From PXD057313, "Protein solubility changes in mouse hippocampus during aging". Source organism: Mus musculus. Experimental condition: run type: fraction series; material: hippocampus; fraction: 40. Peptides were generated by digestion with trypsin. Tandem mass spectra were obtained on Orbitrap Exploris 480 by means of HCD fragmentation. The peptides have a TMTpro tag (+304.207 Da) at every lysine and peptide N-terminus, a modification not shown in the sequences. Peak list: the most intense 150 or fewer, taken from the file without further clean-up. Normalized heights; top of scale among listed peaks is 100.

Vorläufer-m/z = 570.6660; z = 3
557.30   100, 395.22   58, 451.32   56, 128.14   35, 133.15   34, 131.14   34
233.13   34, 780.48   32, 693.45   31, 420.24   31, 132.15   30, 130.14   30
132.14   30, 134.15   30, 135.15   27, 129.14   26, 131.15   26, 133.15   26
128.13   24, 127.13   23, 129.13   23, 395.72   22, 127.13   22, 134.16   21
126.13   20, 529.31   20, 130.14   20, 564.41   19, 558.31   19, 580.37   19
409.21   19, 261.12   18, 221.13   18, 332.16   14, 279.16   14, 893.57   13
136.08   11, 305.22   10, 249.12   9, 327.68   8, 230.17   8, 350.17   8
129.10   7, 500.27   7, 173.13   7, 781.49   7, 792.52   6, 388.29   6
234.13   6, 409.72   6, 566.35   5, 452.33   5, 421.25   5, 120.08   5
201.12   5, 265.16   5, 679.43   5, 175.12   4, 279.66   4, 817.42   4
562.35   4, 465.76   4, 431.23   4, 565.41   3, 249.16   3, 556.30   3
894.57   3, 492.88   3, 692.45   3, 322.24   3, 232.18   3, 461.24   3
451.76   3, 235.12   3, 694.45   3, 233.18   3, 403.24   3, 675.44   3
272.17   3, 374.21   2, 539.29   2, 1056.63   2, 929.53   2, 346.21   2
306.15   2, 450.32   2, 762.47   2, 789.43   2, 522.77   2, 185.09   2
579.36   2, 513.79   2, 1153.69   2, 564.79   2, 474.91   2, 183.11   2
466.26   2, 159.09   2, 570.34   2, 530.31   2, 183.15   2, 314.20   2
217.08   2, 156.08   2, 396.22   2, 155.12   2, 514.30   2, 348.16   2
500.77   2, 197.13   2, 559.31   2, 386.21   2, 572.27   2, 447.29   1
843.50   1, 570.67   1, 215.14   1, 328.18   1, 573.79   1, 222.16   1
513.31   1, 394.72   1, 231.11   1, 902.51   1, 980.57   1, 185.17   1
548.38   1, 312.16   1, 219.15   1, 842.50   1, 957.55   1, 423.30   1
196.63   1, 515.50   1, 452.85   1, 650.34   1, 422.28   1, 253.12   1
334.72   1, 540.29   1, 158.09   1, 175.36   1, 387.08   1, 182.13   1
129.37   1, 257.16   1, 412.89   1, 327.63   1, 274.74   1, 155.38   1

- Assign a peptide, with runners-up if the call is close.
  DHPYISEIK [very strong, 99%]

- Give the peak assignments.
  557.30 b2, 451.32 y1, 128.14 tag reporter, 133.15 tag reporter, 131.14 tag reporter, 233.13 int(PY-CO), 780.48 y4, 693.45 y3, 420.24 b1, 132.15 tag reporter, 130.14 tag reporter, 132.14 tag reporter, 134.15 tag reporter, 135.15 tag reporter, 129.14 tag reporter, 131.15 tag reporter, 133.15 tag reporter, 128.13 tag reporter, 127.13 tag reporter, 129.13 tag reporter, 127.13 tag reporter, 134.16 tag reporter, 126.13 tag reporter, 529.31 a2, 130.14 tag reporter, 564.41 y2, 558.31 b2 isotope, 409.21 b4²⁺, 261.12 int(PY), 279.16 b2²⁺, 893.57 y5, 136.08 Y immonium, 305.22 cleaved tag, 327.68 b3²⁺, 500.27 b6-H2O²⁺, 173.13 int(IS-CO), 781.49 y4 isotope, 234.13 int(PY-CO) isotope, 409.72 b4²⁺ isotope, 452.33 y1 isotope, 421.25 b1 isotope, 201.12 int(IS), 279.66 b2²⁺ isotope, 817.42 b4, 465.76 b5²⁺, 565.41 y2 isotope, 894.57 y5 isotope, 461.24 int(PYIS), 235.12 int(HP), 694.45 y3 isotope, 675.44 y3-H2O, 374.21 int(PYI), 539.29 b2-H2O, 1056.63 y6, 762.47 y4-H2O, 789.43 a4, 1153.69 y7, 564.79 b7-H2O²⁺, 183.11 int(IS-H2O), 466.26 b5²⁺ isotope, 530.31 a2 isotope, 217.08 int(SE), 500.77 b6-H2O²⁺ isotope, 559.31 b2 2nd isotope, 447.29 y5²⁺, 328.18 b3²⁺ isotope, 573.79 b7²⁺, 540.29 b2-H2O isotope

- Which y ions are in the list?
  y1, y2, y3, y4, y5, y6 and y7.

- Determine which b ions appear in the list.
  b1, b2, b3, b4, b5 and b7.

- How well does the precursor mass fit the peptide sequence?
  Compared with the calculated m/z (570.6621), the error amounts to +6.8 ppm.

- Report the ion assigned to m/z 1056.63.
  The m/z 1056.63 peak is y6, meaning the last 6 residues (YISEIK), charge 1+.